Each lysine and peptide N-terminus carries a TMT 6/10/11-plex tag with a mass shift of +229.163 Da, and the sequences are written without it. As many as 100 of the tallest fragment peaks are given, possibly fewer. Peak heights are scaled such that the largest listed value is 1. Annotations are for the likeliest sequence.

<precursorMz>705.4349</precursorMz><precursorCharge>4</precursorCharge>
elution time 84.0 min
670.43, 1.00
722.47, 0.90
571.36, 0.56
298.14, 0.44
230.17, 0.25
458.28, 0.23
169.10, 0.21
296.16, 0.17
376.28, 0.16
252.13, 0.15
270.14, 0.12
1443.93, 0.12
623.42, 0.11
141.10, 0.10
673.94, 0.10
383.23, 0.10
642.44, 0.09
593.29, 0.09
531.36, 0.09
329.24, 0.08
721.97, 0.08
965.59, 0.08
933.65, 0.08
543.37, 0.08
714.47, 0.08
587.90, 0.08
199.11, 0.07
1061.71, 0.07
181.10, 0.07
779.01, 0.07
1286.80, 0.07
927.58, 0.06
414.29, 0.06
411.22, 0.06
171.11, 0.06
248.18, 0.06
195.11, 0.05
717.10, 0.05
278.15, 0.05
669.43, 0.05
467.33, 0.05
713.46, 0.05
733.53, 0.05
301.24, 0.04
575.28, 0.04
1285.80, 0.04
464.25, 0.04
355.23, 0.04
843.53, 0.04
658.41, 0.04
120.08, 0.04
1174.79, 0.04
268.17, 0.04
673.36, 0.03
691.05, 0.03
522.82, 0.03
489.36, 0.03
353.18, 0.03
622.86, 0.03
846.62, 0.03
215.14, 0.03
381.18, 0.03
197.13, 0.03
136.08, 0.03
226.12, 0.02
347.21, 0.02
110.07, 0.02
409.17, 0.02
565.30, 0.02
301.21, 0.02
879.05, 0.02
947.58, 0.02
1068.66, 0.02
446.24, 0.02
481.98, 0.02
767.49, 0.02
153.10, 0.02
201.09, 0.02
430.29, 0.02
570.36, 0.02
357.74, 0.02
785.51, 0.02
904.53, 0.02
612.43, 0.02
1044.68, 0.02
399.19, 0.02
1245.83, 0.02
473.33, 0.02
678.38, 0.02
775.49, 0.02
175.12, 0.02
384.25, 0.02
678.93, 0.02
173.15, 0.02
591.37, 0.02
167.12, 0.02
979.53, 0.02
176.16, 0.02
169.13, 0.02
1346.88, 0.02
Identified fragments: internal-PA-CO at 141.10, internal-PP-CO at 167.12, internal-PA at 169.10, internal-VP-CO at 169.13, internal-PT-CO at 171.11, internal-PT-H2O at 181.10, internal-PP at 195.11, internal-VP at 197.13, internal-PT at 199.11, internal-AE at 201.09, cleaved tag at 230.17, internal-TPA-H2O at 252.13, internal-TPA at 270.14, internal-PPT-H2O at 278.15, internal-PPT at 296.16, internal-PAE at 298.14, a1+ at 301.24, b1+ at 329.24, y1+ at 376.28, internal-IPTA at 383.23, internal-TPAE at 399.19, internal-PAEI at 411.22, a2+ at 430.29, b2+ at 458.28, internal-PPTPA at 464.25, y4++ at 467.33, y9+++ at 481.98, y5++ at 531.36, a3+ at 543.37, b3+ at 571.36, y6++ at 587.90, internal-PPTPAE at 593.29, y7++ at 623.42, a4+ at 642.44, b4+ at 670.43, y8++ at 673.94, y9-H2O++ at 713.46, y16+++ at 717.10, y9++ at 722.47, y2+ at 733.53, b5+ at 767.49, y10++ at 779.01, y11++ at 843.53, y3+ at 846.62, y12++ at 879.05, y13++ at 927.58, y4+ at 933.65, b7-H2O+ at 947.58, b7+ at 965.59, y5-NH3+ at 1044.68, y5+ at 1061.71, y6+ at 1174.79, y7+ at 1245.83, y8+ at 1346.88, y9+ at 1443.93
ID: VELVPPTPAEIPTAIQSLKK
Match probability: 0.99
Runners-up: none close
Precursor mass error: -2.9 ppm
Matched intensity: 83%

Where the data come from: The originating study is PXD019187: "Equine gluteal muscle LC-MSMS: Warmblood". Organism: Equus caballus. Sample details: strain: Warmblood; material: gluteus medius muscle; mixed groups: myofibrillar myopathy and control horses in one TMT10 set; extract: RIPA buffer protein extract, tryptic peptides. For digestion, trypsin was used. Note that the instrument was Q Exactive HF.